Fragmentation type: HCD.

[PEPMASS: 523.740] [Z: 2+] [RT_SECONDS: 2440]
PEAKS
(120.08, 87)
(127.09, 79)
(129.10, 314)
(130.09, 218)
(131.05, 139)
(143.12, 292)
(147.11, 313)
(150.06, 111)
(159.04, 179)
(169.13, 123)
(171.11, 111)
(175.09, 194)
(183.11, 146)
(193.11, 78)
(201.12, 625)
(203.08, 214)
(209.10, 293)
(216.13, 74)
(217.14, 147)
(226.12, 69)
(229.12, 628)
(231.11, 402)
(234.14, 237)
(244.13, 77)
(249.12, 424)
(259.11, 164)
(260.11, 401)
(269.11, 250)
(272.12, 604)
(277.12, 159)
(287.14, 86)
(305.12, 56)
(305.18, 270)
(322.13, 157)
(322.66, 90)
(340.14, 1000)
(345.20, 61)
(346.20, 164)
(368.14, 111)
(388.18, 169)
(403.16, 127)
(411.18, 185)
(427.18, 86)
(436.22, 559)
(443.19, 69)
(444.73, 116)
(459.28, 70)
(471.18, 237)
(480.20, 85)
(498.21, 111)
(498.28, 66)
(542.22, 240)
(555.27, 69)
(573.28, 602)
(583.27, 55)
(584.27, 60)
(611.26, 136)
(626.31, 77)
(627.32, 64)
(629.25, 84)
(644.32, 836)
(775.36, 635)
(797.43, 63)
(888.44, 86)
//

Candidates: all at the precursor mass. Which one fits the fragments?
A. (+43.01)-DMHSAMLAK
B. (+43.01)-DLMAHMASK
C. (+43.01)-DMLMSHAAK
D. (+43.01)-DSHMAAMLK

B, peptide (+43.01)-DLMAHMASK. Matched fragment ions of the b and y series: 4 for A, 16 for B, 7 for C and 4 for D.

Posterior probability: 99%
Fragment assignments: 129.10 y1-H2O, 130.09 y1-NH3, 131.05 a1, 147.11 y1, 159.04 b1, 175.09 internal-MA-CO, 203.08 internal-MA, 209.10 internal-AH, 216.13 y2-H2O, 234.14 y2, 244.13 a2, 269.11 internal-HM, 272.12 b2, 287.14 y5^2, 305.18 y3, 322.66 y6^2, 340.14 internal-MAH, 388.18 y7^2, 403.16 b3, 411.18 internal-AHMA, 427.18 internal-HMAS, 436.22 y4, 444.73 y8^2, 471.18 internal-MAHM, 555.27 y5-H2O, 573.28 y5, 583.27 a5, 611.26 b5, 626.31 y6-H2O, 644.32 y6, 775.36 y7, 888.44 y8